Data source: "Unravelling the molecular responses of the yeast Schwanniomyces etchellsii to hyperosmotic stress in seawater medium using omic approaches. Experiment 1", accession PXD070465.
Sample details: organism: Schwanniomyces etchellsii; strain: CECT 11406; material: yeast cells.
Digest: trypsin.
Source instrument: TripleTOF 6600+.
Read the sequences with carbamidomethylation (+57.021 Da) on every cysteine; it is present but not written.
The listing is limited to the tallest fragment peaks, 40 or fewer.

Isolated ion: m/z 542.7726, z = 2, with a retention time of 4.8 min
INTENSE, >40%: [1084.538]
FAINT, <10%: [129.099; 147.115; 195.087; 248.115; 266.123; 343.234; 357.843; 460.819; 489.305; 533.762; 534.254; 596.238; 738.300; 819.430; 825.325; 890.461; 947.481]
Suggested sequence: HGAGASDAASLK
Confidence in the match: fairly confident, 90%
Other possibilities: none
PTMs: none
Elemental formula: C44H73N15O17
Calculated monoisotopic mass: 1083.5309 Da
Error: -0.2 ppm
Matched intensity: 95%
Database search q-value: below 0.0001
Precursor neutral mass: 1083.531 Da
Stretches of unproven order: G4-D7, A8-L11
Ion assignments: [(147.115, "y1"), (195.087, "b2"), (248.115, "b3-H2O"), (266.123, "b3"), (489.305, "y5"), (533.762, "precursor-H2O++"), (534.254, "precursor-NH3++"), (596.238, "b7"), (819.430, "y9"), (890.461, "y10"), (947.481, "y11"), (1084.538, "precursor")]